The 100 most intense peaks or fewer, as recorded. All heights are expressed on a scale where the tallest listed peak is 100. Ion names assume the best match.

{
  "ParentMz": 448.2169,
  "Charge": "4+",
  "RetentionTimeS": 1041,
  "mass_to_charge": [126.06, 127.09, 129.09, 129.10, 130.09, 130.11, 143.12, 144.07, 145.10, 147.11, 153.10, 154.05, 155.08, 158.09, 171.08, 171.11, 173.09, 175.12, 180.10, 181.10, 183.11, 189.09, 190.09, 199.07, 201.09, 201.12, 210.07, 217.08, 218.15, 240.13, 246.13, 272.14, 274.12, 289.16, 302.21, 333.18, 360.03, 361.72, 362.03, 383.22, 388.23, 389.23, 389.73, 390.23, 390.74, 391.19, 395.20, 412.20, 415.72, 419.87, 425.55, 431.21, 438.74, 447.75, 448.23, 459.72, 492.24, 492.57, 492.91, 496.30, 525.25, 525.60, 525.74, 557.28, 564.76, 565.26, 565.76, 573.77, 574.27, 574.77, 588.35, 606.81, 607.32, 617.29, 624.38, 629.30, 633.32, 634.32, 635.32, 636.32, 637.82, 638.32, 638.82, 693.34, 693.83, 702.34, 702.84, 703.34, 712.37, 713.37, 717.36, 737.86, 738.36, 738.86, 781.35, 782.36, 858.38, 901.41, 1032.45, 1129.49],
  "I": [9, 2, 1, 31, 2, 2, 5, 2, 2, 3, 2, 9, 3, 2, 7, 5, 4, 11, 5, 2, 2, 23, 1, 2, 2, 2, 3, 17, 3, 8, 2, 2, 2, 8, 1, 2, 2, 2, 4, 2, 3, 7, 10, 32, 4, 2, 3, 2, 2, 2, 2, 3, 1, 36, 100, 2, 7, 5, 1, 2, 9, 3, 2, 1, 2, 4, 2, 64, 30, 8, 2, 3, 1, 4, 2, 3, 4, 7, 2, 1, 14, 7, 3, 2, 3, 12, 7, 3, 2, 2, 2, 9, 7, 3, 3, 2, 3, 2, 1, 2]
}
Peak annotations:
175.12: y1 +R
289.16: y2 +N
395.20: y6 2+
459.72: y7 2+ +E
573.77: y9 2+ +PM
637.82: y10 2+ +K
425.55: y10 3+
702.34: y11 2+ +E
737.86: y12 2+ +A
492.24: y12 3+
217.08: b2 +SE
158.09: y1-NH3
272.14: y2-NH3
557.28: y4-NH3
901.41: y7-NH3
1032.45: y8-NH3
564.76: y9-H2O 2+
565.26: y9-NH3 2+
629.30: y10-NH3 2+
693.34: y11-H2O 2+
693.83: y11-NH3 2+
199.07: b2-H2O
189.09: a2
143.12: int. VA-CO
171.11: int. VA
173.09: int. AE-CO
201.09: int. AE
190.09: a2 M+1
492.57: y12 3+ M+1
492.91: y12 3+ M+2
565.76: y9-NH3 2+ M+1
574.27: y9 2+ M+1
574.77: y9 2+ M+2
638.32: y10 2+ M+1
638.82: y10 2+ M+2
702.84: y11 2+ M+1
703.34: y11 2+ M+2
738.36: y12 2+ M+1
738.86: y12 2+ M+2
Peptide: SEVAEKPMETNRENR [99%]
Modified residues: none | Chemical formula: C71H120N24O28S | Error: -2.2 ppm | Matched intensity: 43% | Measured neutral mass: 1788.838 Da | Residues whose order the peaks leave open: S1-E2, P7-M8, T10-E13

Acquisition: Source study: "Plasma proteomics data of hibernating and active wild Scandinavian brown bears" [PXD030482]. Taxonomy: Ursus arctos arctos. Sample details: material: blood plasma (EDTA); extract: 50K MWCO filter permeate. Protein digestion was performed with trypsin. Data were collected with HCD fragmentation on Q Exactive HF.